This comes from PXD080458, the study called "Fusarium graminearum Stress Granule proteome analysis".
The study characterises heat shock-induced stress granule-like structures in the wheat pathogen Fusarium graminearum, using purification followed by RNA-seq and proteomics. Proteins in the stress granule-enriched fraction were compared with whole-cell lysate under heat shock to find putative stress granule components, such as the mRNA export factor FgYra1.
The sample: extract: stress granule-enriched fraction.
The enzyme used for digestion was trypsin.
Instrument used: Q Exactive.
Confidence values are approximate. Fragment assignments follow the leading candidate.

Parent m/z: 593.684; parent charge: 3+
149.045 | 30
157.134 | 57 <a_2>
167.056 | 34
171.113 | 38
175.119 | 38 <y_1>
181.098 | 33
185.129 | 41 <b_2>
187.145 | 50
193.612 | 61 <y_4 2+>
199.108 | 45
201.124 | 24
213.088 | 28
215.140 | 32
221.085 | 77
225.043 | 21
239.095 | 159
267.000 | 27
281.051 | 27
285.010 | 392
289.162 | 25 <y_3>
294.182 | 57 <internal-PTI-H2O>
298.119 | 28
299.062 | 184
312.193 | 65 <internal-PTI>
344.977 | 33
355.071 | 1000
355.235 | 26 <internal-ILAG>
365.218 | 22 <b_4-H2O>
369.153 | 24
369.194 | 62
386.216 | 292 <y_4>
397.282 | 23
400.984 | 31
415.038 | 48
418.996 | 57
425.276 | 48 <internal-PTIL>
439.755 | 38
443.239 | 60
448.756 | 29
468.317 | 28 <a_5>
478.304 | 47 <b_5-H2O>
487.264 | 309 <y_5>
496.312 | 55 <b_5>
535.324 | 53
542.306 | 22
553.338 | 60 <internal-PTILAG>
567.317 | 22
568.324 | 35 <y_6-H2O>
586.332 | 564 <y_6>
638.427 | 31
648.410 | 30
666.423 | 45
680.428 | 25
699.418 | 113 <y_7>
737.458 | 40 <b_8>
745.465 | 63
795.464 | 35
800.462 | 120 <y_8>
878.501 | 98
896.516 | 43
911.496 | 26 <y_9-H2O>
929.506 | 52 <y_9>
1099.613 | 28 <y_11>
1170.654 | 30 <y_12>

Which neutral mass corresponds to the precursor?
The neutral mass is 1778.030 Da, from (m/z − 1.00728) × 3.

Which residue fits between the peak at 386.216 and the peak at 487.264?
Spacing 101.048 -> threonine (T), residue mass 101.048.

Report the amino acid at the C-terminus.
The residue is arginine (R).

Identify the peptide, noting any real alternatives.
1. LAPTILAGLETIVTPGGR [0.99]